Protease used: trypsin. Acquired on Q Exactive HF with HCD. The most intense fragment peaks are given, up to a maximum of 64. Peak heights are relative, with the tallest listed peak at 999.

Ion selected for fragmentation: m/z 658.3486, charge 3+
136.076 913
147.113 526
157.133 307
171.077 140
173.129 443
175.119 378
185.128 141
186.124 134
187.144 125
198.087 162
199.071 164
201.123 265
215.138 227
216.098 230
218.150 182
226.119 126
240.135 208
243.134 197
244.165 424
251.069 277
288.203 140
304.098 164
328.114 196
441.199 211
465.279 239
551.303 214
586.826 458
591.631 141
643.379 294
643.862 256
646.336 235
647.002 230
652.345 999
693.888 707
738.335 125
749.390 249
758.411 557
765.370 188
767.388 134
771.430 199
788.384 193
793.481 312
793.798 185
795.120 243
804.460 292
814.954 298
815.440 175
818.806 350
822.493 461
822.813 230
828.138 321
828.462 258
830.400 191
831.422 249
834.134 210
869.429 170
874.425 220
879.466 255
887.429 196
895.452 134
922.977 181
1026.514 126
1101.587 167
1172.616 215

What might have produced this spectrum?
QSELETIAGDKDRVVNAK
Estimated probability: 99%

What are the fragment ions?
y1 (147.113) | b2-H2O (198.087) | b2-NH3 (199.071) | y2-NH3 (201.123) | b2 (216.098) | y2 (218.150) | b3-NH3 (328.114) | b4-NH3 (441.199) | y8++ (465.279) | y10++ (551.303) | y11++ (586.826) | precursor-H2O+++ (652.345) | y13++ (693.888) | y14++ (758.411) | y15++ (814.954) | b16-H2O++ (869.429) | y16++ (879.466) | y17++ (922.977) | y10 (1101.587)

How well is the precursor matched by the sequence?
Theoretical m/z 658.3481; mass error +0.7 ppm.

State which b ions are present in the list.
b2.

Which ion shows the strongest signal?
The ion observed at m/z 652.345 is precursor-H2O+++. It represents the whole peptide after loss of water.